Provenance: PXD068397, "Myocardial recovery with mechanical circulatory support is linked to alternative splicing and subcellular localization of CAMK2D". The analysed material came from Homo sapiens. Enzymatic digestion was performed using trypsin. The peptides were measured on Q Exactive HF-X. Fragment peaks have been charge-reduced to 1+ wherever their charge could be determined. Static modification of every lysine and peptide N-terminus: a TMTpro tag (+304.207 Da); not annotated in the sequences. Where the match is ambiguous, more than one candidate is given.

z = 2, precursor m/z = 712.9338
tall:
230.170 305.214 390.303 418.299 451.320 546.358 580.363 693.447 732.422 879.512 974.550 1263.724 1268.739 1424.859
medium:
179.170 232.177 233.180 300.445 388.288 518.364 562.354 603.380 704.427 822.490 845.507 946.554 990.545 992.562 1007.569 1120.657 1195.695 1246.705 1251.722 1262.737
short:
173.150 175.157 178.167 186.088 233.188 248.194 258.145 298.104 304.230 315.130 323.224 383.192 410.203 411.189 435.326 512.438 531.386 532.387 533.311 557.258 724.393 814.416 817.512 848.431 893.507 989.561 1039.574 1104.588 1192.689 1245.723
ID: LQGELEK
Probability correct: 90%
Runners-up: IQGELEK [5%]
These differ only by I and L, which have the same mass.
Chemical formula: C51[13C]14H111N11[15N]4O19; Theoretical neutral mass: 1423.8532 Da; Error: -0.1 ppm; Explained intensity: 60%; Bond coverage: 6 of 6; Stretches of unproven order: none
Matched peaks for the leading candidate:
186.088,internal QG
305.214,whole tag
315.130,internal QGE
390.303,a1
418.299,b1
451.320,y1
518.364,a2
546.358,b2
562.354,y2-H2O
580.363,y2
603.380,b3
693.447,y3
704.427,precursor-NH3++
732.422,b4
817.512,a5
822.490,y4
845.507,b5
879.512,y5
946.554,a6
974.550,b6
989.561,y6-H2O
990.545,y6-NH3
1007.569,y6
1424.859,precursor